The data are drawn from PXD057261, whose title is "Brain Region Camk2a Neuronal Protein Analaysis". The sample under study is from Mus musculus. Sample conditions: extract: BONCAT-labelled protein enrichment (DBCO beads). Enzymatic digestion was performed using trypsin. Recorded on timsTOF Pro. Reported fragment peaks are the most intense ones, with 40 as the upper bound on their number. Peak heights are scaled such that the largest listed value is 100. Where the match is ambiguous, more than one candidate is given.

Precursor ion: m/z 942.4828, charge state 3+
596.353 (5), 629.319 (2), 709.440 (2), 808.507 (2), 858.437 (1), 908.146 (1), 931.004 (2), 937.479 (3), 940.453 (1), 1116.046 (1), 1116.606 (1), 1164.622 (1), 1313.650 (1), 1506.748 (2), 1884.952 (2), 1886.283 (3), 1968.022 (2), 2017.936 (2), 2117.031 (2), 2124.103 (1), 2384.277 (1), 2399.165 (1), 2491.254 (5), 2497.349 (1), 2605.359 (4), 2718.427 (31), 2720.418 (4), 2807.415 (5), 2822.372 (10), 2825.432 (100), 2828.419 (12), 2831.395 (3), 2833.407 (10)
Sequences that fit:
1. GYLGPEQLP[Oxidation]DC[Carbamidomethyl]LKGC[Carbamidomethyl]DVVVIPAGVPR, very weak
Assignments: y6+ at 596.353 | y7+ at 709.440 | y8+ at 808.507 | b8+ at 858.437 | y18+ at 1968.022 | b18+ at 2017.936 | b19+ at 2117.031 | y24+ at 2605.359 | prec+ at 2825.432